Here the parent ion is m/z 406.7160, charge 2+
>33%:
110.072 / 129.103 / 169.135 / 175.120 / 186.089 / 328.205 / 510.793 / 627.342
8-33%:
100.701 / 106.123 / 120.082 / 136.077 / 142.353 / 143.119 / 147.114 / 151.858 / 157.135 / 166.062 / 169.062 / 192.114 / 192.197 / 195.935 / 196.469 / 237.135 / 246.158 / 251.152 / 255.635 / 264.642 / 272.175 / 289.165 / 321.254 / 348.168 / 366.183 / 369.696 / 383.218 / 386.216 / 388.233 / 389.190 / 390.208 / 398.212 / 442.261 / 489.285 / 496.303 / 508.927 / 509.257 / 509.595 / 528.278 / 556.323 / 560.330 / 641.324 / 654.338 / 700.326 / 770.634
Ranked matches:
1. GQMLHAR, confident, 98%
Modified residues: none | Chemical formula: C33H57N13O9S | Bonds covered: 5 of 6 | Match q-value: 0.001 | Protein: RNA pseudouridylate synthase (DEACI_0152, A0A8S0WHQ4) | Protein's organism: Acididesulfobacillus acetoxydans
Peak annotations:
- 110.072: Imm-H
- 169.062: b2-NH3
- 175.120: y1
- 186.089: b2
- 246.158: y2
- 369.696: y6-NH3 2+
- 383.218: y3
- 496.303: y4
- 627.342: y5

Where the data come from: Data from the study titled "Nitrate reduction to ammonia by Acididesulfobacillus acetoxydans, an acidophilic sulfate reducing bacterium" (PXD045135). Species sampled: Acididesulfobacillus acetoxydans. The sample: strain: DSM 29876; material: cells; medium: anoxic basal medium with glycerol and yeast extract; time: mid-exponential phase; treatment: nitrate as electron acceptor (20 mM nitrate). The enzyme used for digestion was trypsin. Which instrument and fragmentation? Orbitrap Exploris 480 and HCD.